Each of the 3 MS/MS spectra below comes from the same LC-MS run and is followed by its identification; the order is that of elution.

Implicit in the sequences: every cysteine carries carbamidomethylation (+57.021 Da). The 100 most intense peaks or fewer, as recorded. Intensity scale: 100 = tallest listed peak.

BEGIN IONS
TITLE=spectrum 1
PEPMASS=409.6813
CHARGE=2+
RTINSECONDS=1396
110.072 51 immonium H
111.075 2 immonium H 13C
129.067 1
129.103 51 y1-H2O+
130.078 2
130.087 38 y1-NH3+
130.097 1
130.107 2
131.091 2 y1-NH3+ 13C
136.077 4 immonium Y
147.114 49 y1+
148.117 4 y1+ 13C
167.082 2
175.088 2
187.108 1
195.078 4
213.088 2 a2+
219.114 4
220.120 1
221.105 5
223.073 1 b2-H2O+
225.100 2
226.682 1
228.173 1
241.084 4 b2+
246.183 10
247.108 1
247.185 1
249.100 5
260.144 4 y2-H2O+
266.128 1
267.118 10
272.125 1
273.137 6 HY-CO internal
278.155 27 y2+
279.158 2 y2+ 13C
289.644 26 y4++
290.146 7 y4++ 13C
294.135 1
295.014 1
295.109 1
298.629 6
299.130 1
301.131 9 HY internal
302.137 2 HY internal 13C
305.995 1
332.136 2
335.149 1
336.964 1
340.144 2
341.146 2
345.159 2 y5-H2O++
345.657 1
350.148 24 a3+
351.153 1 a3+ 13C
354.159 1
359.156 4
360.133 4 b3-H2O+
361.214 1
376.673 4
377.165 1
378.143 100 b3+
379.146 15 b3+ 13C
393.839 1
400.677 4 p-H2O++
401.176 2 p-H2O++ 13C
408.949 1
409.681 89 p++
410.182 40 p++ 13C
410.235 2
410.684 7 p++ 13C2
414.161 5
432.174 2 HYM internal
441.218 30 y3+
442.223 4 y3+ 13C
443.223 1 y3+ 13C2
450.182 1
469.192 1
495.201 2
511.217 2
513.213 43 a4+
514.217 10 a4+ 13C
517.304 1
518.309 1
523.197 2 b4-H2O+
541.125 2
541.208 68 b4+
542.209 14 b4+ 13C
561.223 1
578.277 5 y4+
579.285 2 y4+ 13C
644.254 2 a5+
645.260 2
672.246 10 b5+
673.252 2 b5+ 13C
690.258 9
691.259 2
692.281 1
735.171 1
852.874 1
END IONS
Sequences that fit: {"[Gln->pyro-Glu]-QEHYMK": "probable"}
Modified residues: cyclisation to pyroglutamate on the N-terminus | Molecular formula: C36H51N9O11S

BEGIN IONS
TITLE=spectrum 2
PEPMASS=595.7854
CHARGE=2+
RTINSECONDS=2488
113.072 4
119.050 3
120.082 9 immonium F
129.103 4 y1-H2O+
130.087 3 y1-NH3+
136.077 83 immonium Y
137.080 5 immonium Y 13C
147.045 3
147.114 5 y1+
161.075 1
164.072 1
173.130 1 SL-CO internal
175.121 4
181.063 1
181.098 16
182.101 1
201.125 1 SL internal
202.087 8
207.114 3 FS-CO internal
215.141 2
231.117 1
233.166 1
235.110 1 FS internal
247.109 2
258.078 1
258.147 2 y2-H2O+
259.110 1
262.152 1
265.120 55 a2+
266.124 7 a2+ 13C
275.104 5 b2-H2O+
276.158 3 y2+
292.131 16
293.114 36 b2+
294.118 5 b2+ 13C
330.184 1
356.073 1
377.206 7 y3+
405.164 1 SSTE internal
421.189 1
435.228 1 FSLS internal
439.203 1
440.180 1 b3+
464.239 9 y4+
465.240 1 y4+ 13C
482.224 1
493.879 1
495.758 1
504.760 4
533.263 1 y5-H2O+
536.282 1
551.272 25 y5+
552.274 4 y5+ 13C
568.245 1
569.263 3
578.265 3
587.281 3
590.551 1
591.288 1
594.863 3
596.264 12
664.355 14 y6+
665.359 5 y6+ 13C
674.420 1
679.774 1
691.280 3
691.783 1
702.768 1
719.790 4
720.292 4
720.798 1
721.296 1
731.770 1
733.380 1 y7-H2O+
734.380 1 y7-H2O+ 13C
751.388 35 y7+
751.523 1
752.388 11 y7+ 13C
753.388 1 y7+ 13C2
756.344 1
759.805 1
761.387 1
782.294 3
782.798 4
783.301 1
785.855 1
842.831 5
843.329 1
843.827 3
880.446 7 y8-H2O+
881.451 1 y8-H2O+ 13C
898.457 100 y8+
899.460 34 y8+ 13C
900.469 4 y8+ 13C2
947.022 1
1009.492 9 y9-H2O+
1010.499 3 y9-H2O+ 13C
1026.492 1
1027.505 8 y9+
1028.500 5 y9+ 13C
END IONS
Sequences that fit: {"YQ[Deamidated]FSLSSTEK": "secure"}
Modified residues: deamidation on Q2 | Molecular formula: C53H79N11O20

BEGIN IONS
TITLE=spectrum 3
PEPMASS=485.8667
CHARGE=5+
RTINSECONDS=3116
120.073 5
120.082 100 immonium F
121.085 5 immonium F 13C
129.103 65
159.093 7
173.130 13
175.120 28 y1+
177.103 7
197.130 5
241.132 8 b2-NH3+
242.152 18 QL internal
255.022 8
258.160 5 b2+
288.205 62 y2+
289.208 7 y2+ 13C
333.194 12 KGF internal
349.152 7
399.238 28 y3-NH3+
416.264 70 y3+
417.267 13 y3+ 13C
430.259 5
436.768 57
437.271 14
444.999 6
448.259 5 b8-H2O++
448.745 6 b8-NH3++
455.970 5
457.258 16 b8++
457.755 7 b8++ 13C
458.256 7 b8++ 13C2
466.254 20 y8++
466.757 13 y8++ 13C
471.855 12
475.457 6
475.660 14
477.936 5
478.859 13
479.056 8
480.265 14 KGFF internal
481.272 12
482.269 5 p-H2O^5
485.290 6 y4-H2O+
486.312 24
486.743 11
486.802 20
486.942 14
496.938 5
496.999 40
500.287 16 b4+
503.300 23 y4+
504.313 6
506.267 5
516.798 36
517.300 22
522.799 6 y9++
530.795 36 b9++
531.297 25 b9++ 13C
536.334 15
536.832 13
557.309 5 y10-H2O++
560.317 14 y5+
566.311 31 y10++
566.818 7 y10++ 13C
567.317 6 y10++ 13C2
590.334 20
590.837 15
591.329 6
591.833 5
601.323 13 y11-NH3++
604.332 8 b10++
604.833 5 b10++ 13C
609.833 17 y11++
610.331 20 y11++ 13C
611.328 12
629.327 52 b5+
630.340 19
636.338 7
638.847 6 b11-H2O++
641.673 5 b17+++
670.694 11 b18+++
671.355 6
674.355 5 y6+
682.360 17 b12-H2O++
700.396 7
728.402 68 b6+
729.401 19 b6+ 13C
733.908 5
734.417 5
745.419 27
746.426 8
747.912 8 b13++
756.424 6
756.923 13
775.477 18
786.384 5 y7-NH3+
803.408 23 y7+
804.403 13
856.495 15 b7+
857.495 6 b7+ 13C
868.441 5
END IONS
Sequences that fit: {"TRLEEVKGFFSSLKENGSQLR": "secure"}
Modified residues: none | Molecular formula: C106H173N31O34

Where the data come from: The sample was taken from Homo sapiens. Proteolytic enzyme: trypsin. The experiment used HCD for fragmentation.